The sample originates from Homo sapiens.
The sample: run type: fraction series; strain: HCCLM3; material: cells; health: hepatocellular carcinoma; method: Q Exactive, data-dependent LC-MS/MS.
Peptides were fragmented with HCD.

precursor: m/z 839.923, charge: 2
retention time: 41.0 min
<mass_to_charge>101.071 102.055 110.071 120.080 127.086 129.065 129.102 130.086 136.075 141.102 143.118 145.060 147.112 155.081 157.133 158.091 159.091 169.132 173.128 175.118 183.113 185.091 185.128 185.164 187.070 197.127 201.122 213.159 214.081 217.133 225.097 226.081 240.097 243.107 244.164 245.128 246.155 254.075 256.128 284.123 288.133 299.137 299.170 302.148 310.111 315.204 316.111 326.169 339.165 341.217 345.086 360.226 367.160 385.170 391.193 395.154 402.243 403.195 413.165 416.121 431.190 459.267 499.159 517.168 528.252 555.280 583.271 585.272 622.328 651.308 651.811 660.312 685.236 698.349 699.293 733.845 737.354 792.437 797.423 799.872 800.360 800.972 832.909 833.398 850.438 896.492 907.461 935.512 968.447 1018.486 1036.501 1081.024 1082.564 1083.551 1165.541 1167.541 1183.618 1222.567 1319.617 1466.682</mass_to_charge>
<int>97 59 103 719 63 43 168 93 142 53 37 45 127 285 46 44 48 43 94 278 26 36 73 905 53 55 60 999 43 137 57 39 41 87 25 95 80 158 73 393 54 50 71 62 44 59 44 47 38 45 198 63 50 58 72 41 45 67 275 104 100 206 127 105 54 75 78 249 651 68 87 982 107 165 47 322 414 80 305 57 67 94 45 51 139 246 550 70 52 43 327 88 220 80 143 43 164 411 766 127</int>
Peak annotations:
175.12 y1
246.16 y2
402.24 y4
459.27 y5
622.33 y6
737.35 y7
850.44 y8
907.46 y9
1036.50 y10
1165.54 y11
583.27 y11^2
1222.57 y12
1319.62 y13
660.31 y13^2
1466.68 y14
733.85 y14^2
213.16 b2
360.23 b3
158.09 y1-NH3
1018.49 y10-H2O
651.31 y13-H2O^2
185.16 a2
127.09 internal PG-CO
155.08 internal PG
187.07 internal GE
217.13 internal FP-CO
245.13 internal FP
284.12 internal PGE
302.15 internal FPG
316.11 internal GEE
413.17 internal PGEE
431.19 internal FPGE
102.06 immonium E
120.08 immonium F
136.08 immonium Y
651.81 y13-H2O^2 iso1
Peptide call: VIFPGEEGLDYGGVAR
Confidence: firm
Also possible: n/a
Chemical formula: C76H115N19O24 | Monoisotopic mass: 1677.8362 Da | Intensity explained: 65% | Cleavages seen: 13 of 15 | Measured neutral mass: 1677.831 Da